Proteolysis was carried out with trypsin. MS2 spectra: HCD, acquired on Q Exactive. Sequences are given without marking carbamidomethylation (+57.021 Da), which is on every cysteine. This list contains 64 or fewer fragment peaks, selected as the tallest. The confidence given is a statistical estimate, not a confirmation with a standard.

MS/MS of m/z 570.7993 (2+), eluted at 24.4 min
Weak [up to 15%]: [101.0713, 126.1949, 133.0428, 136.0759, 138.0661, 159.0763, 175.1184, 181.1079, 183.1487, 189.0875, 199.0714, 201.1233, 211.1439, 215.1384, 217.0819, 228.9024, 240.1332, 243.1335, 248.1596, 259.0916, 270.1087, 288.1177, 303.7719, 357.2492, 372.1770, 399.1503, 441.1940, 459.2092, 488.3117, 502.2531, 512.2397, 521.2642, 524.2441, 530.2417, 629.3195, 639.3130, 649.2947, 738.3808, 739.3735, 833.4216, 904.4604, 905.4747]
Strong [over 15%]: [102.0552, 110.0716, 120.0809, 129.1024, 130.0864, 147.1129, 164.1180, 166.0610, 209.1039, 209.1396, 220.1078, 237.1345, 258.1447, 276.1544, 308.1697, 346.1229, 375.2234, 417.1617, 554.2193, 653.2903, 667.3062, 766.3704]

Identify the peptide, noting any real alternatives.
VHASEELVEK
Confidence: confident
Other contenders: none close

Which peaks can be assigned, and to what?
m/z 110.0716: H immonium
m/z 237.1345: b2
m/z 129.1024: y1-H2O
m/z 147.1129: y1
m/z 258.1447: y2-H2O
m/z 130.0864: y1-NH3
m/z 209.1396: a2
m/z 276.1544: y2
m/z 209.1039: int(HA)
m/z 653.2903: b6
m/z 308.1697: b3
m/z 346.1229: int(SEE)
m/z 417.1617: int(ASEE)
m/z 766.3704: b7
m/z 375.2234: y3
m/z 102.0552: E immonium
m/z 459.2092: int(SEEL)
m/z 904.4604: y8
m/z 181.1079: int(HA-CO)
m/z 833.4216: y7
m/z 217.0819: int(SE)
m/z 521.2642: y9++
m/z 270.1087: int(ASE-H2O)
m/z 259.0916: int(EE)
m/z 738.3808: a7
m/z 215.1384: int(EL-CO)
m/z 243.1335: int(EL)
m/z 372.1770: int(EEL)
m/z 524.2441: b5
m/z 159.0763: int(AS)
m/z 199.0714: int(SE-H2O)
m/z 488.3117: y4
m/z 189.0875: int(SE-CO)
m/z 288.1177: int(ASE)

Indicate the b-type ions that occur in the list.
b2, b3, b5, b6 and b7.

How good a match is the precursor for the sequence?
Calc. m/z 570.7984, error +1.6 ppm.

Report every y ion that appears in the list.
y1, y2, y3, y4, y7, y8 and y9.